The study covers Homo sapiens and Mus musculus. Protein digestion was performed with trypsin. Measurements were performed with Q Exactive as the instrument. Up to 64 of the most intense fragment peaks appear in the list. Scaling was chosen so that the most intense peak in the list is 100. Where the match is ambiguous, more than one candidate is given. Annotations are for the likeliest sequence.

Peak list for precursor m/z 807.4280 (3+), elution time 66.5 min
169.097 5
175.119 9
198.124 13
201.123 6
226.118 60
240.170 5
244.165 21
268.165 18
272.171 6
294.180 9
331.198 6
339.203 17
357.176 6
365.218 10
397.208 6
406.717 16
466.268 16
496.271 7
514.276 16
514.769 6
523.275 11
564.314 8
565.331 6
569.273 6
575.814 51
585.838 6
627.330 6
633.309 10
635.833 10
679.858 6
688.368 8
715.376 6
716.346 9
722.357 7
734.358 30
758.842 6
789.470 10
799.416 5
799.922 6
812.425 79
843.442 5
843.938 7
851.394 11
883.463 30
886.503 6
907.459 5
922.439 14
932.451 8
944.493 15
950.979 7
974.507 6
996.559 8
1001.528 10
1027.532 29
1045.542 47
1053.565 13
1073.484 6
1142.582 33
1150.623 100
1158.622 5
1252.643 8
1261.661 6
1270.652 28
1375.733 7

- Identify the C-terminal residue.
  Lysine (K).

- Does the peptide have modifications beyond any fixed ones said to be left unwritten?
  No reportable modification.

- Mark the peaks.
  244.165 -> y2; 331.198 -> y3; 715.376 -> y6; 812.425 -> y7; 406.717 -> y7^2; 883.463 -> y8; 1053.565 -> y10; 1150.623 -> y11; 575.814 -> y11^2; 1375.733 -> y13; 688.368 -> y13^2; 169.097 -> b2; 633.309 -> b7; 734.358 -> b8; 944.493 -> b10; 1045.542 -> b11; 523.275 -> b11^2; 1270.652 -> b13; 635.833 -> b13^2; 1261.661 -> y12-NH3; 679.858 -> y13-NH3^2; 716.346 -> b8-H2O; 1027.532 -> b11-H2O; 1252.643 -> b13-H2O; 198.124 -> int PQ-CO; 226.118 -> int PQ; 268.165 -> int PGL; 339.203 -> int PGLA; 564.314 -> int PQPGLA

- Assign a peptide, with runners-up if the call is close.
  {"APQAGAHTPLTPQPGLAPQQQSPK": "high"}

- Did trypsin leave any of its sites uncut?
  None were missed.

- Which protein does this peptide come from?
  Granule associated Rac and RHOG effector protein 1 (GARRE1, O15063, Homo sapiens), residues 702 to 725.

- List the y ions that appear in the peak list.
  y2, y3, y6, y7, y8, y10, y11 and y13.

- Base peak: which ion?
  The signal at m/z 1150.623 is annotated y11: the last 11 residues (PGLAPQQQSPK), charge 1+.